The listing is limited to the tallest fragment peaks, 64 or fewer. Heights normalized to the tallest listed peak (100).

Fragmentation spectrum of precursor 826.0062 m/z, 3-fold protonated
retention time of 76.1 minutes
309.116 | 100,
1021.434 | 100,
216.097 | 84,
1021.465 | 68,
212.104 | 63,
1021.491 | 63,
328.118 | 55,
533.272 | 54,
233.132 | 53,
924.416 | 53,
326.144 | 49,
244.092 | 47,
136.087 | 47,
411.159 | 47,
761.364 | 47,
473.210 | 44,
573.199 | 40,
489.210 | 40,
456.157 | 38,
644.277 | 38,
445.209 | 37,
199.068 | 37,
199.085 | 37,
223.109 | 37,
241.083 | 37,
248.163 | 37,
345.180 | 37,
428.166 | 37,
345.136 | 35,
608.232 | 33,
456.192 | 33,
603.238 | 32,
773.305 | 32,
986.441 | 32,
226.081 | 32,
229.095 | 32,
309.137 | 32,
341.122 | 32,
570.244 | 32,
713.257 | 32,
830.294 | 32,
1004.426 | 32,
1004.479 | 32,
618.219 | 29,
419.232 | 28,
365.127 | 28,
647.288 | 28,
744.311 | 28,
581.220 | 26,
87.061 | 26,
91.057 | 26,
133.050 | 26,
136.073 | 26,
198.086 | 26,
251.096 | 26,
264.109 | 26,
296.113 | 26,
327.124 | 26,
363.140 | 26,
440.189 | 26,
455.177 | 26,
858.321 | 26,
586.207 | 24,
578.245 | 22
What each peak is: 136.073 imm(Y); 223.109 a2; 248.163 y2; 345.180 y3-NH3; 419.232 y4; 533.272 y5; 608.232 b5; 761.364 y7; 924.416 y8; 1004.426 y9-NH3; 1021.465 y9
First choice: YSNENPNNFNTC[Carbamidomethyl]PYNNNGNTK [0.90]
Precursor error: -7.2 ppm
Cleavages seen: 7 of 20
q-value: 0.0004
Observed mass: 2474.997 Da
Order taken from the database: Y1-N5, P6-C12, G18-N19, T20-K21

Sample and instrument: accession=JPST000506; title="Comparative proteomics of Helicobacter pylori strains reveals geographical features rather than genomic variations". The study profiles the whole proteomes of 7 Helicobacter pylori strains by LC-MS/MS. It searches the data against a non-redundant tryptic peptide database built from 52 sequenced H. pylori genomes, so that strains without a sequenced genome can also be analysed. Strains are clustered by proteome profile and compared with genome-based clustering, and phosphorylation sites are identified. Conditions of this sample: organism: Helicobacter pylori. Proteins were subjected to digestion with trypsin.